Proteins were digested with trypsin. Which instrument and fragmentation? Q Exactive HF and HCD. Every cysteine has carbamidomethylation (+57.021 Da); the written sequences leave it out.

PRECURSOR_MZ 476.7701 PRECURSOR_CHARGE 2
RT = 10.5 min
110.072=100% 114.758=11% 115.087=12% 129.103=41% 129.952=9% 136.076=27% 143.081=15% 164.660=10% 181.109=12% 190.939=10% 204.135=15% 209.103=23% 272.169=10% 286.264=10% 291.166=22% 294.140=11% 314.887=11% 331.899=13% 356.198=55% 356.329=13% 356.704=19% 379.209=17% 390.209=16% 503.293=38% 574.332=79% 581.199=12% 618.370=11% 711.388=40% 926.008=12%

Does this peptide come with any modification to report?
Negative.

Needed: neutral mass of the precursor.
From (m/z − 1.00728) × 2 we get 951.526 Da.

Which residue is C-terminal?
Arginine (R)

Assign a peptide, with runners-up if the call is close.
AAVHALTGGR - 99%

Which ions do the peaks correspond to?
110.072 -> H immonium, 574.332 -> y6, 356.198 -> y7^2+, 711.388 -> y7, 503.293 -> y5, 209.103 -> internal HA, 379.209 -> b4, 390.209 -> y4, 143.081 -> b2, 115.087 -> a2, 181.109 -> internal HA-CO

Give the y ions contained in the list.
y4, y5, y6 and y7.

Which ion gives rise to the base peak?
The ion H immonium accounts for m/z 110.072: the immonium ion of histidine.